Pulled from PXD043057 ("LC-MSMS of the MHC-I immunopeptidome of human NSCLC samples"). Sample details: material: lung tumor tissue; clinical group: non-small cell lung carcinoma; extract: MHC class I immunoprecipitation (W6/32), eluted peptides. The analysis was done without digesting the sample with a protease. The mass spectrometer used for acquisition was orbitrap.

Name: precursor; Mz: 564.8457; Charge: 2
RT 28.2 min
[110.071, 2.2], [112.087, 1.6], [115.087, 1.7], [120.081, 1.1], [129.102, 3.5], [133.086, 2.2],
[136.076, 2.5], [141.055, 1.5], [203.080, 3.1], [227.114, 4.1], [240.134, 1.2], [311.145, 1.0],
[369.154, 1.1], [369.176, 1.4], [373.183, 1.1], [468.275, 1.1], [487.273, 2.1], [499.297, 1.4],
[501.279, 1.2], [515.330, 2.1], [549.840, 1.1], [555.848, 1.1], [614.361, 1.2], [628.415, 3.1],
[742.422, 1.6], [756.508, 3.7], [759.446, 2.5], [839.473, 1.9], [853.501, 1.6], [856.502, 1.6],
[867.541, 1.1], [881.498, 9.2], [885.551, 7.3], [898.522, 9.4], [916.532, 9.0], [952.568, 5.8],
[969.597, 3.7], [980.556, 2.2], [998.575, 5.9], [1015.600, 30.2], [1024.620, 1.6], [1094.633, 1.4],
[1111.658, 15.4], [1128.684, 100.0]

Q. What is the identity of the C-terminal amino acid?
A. L/I, leucine or isoleucine.

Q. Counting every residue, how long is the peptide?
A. It contains 9 residues.

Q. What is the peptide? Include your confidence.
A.
1) SREKLQRVL	99%

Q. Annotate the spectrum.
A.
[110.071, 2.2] ?, [112.087, 1.6] imm. R-NH3, [115.087, 1.7] ?, [120.081, 1.1] ?, [129.102, 3.5] ?, [133.086, 2.2] ?,
[136.076, 2.5] ?, [141.055, 1.5] ?, [203.080, 3.1] ?, [227.114, 4.1] b2-NH3, [240.134, 1.2] ?, [311.145, 1.0] ?,
[369.154, 1.1] ?, [369.176, 1.4] ?, [373.183, 1.1] b3, [468.275, 1.1] ?, [487.273, 2.1] ?, [499.297, 1.4] b8²⁺,
[501.279, 1.2] b4, [515.330, 2.1] y4, [549.840, 1.1] ?, [555.848, 1.1] ?, [614.361, 1.2] b5, [628.415, 3.1] y5,
[742.422, 1.6] b6, [756.508, 3.7] y6, [759.446, 2.5] ?, [839.473, 1.9] ?, [853.501, 1.6] ?, [856.502, 1.6] ?,
[867.541, 1.1] y7-H2O, [881.498, 9.2] b7-NH3, [885.551, 7.3] y7, [898.522, 9.4] b7, [916.532, 9.0] ?, [952.568, 5.8] ?,
[969.597, 3.7] ?, [980.556, 2.2] b8-NH3, [998.575, 5.9] ?, [1015.600, 30.2] ?, [1024.620, 1.6] y8-NH3, [1094.633, 1.4] ?,
[1111.658, 15.4] ?, [1128.684, 100.0] precursor

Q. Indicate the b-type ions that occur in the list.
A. b3, b4, b5, b6, b7 and b8.

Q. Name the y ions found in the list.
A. y4, y5, y6 and y7.

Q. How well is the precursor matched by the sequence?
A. The calculated m/z comes out at 564.8460, for an error of -0.6 ppm.

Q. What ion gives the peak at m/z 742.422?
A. Assignment for m/z 742.422: b6, i.e. the first 6 residues (SREKLQ), charge 1+.